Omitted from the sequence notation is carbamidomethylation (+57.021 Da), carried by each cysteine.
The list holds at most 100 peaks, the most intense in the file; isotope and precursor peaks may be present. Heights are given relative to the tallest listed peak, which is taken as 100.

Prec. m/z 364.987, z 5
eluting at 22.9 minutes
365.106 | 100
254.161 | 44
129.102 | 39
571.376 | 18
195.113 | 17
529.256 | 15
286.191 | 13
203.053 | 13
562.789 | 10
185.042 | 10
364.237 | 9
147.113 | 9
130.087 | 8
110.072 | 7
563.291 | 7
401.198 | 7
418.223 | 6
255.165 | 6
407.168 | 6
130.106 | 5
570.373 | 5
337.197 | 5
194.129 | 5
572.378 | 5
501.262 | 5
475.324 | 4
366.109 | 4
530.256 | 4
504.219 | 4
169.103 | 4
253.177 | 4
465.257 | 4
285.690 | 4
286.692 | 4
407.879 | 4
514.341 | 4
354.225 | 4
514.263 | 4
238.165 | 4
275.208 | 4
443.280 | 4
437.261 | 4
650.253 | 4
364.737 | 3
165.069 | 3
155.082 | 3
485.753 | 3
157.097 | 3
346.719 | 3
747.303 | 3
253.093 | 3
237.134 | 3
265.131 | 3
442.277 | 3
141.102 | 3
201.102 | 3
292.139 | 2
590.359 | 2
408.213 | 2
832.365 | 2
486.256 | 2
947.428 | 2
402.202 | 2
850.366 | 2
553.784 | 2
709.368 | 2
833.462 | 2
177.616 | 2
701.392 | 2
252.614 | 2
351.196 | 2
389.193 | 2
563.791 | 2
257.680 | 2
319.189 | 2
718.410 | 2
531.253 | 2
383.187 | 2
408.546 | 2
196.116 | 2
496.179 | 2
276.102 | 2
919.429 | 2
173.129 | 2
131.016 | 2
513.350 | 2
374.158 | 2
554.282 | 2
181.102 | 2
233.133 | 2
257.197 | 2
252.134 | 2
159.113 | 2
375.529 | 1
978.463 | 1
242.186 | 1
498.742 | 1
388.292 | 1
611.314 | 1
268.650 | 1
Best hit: RPM(ox)QAPPGHDQDSLKK, 0.99
Molecular formula: C76H125N25O25S | Calculated mass: 1819.8999 Da | Intensity explained: 45% | From protein: Golgi-associated PDZ and coiled-coil motif-containing protein (GOPC, Q9HD26) | Location: 264-279 | Neutral mass: 1819.899 Da | Stretches of unproven order: R1-P2, H9-D10, Q11-D12
Marked peaks: y(1) +K = 147.11; y(2) +K = 275.21; y(3) +L = 388.29; y(4) +S = 475.32; y(4)++ = 238.17; y(4)+++ = 159.11; y(6) +QD = 718.41; y(8)++ +HD = 485.75; y(9)++ +G = 514.26; y(10)++ +P = 562.79; y(10)+++ = 375.53; y(11)++ +P = 611.31; y(11)+++ = 407.88; b(2) +RP = 254.16; b(3) +M(ox) = 401.20; b(3)++ = 201.10; b(4) +Q = 529.26; b(4)++ = 265.13; y(1)-H2O = 129.10; y(1)-NH3 = 130.09; y(2)-H2O = 257.20; y(6)-NH3++ = 351.20; y(10)-H2O++ = 553.78; b(2)-NH3 = 237.13; b(3)-CH4SO = 337.20; b(3)-H2O = 383.19; b(4)-CH4SO = 465.26; b(5)-NH3++ = 292.14; b(7)-NH3++ = 389.19; a(4) = 501.26; int. PPG = 252.13; int. PGHD = 407.17; int. HDQD = 496.18; int. PPGHD = 504.22; int. PGHDQD = 650.25; imm. H = 110.07; y(1)-H2O isotope = 130.11; b(2) isotope = 255.17; b(3) isotope = 402.20; y(11)+++ isotope = 408.21; y(11)+++ 2nd isotope = 408.55; y(8)++ isotope = 486.26; b(4) isotope = 530.26; y(10)-H2O++ isotope = 554.28; y(10)++ isotope = 563.29; y(10)++ 2nd isotope = 563.79

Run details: The sample was prepared from Homo sapiens. The protein sample was treated with trypsin for digestion. Precursor fragmentation: HCD.